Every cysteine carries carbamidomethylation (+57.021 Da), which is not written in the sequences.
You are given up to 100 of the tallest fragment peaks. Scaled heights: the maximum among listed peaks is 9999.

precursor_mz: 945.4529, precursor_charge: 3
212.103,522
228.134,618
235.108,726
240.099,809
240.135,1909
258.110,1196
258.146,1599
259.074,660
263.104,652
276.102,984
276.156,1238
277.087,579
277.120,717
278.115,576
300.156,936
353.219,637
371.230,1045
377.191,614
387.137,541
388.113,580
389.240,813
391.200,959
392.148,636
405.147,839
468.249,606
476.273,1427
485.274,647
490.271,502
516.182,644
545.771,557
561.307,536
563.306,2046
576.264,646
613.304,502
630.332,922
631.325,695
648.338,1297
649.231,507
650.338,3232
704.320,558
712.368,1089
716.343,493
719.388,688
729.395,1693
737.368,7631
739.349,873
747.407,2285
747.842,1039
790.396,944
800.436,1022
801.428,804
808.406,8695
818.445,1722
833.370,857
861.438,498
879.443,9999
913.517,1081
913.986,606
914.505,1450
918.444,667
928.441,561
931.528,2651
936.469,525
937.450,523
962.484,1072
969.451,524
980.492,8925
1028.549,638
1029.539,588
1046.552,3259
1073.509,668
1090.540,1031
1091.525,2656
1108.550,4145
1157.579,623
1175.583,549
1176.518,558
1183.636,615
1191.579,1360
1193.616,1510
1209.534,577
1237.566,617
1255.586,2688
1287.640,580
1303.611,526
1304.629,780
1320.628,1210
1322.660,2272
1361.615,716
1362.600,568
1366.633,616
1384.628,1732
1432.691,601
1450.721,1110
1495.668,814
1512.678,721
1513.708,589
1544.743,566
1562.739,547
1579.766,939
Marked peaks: 276.16 = y2+ +EK, 389.24 = y3+ +L, 476.27 = y4+ +S, 563.31 = y5+ +S, 650.34 = y6+ +S, 737.37 = y7+ +S, 808.41 = y8+ +A, 879.44 = y9+ +A, 980.49 = y10+ +T, 1108.55 = y11+ +Q, 1255.59 = y12+ +M[Oxidation], 1384.63 = y13+ +E, 1512.68 = y14+ +Q, 258.15 = b2+ +EK, 371.23 = b3+ +L, 485.27 = b4+ +N, 648.34 = b5+ +Y, 747.41 = b6+ +V, 818.45 = b7+ +A, 931.53 = b8+ +L, 1046.55 = b9+ +D, 1193.62 = b10+ +F, 1322.66 = b11+ +E, 1450.72 = b12+ +Q, 1579.77 = b13+ +E, 790.40 = b13++, 861.44 = y9-H2O+, 962.48 = y10-H2O+, 1090.54 = y11-H2O+, 1091.53 = y11-NH3+, 545.77 = y11-H2O++, 1237.57 = y12-H2O+, 1320.63 = y13-CH4SO+, 1366.63 = y13-H2O+, 1495.67 = y14-NH3+, 747.84 = y14-H2O++, 240.14 = b2-H2O+, 353.22 = b3-H2O+, 468.25 = b4-NH3+, 630.33 = b5-H2O+, 729.40 = b6-H2O+, 800.44 = b7-H2O+, 913.52 = b8-H2O+, 914.51 = b8-NH3+, 1028.55 = b9-H2O+, 1029.54 = b9-NH3+, 1562.74 = b13-NH3+, 969.45 = b16-H2O++, 228.13 = LN internal, 235.11 = DF-CO internal, 240.10 = EQ-H2O internal, 258.11 = EQ internal, 259.07 = EM[Oxidation]-H2O internal, 263.10 = DF internal, 276.10 = M[Oxidation]Q internal, 277.09 = EM[Oxidation] internal, 277.12 = FE internal, 278.12 = NY internal, 300.16 = ALD internal, 387.14 = QEM[Oxidation]-H2O internal, 391.20 = LNY internal, 392.15 = DFE internal, 405.15 = QEM[Oxidation] internal
Top hit: EKLNYVALDFEQEM[Oxidation]QTAASSSSLEK (confidence 0.99)
Mods: oxidation on M14
Elemental formula: C121H192N30O46S
Calculated mass: 2833.3328 Da
Error: +1.4 ppm
Bonds covered: 22 of 24
Order taken from the database: E1-K2, E24-K25

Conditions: Species of origin: Pocillopora acuta. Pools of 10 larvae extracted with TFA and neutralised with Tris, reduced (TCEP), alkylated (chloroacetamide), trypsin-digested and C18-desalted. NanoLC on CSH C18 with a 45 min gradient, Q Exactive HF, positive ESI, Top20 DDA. Digestion: trypsin. The fragmentation method was HCD, and the measurements were made on Q Exactive HF.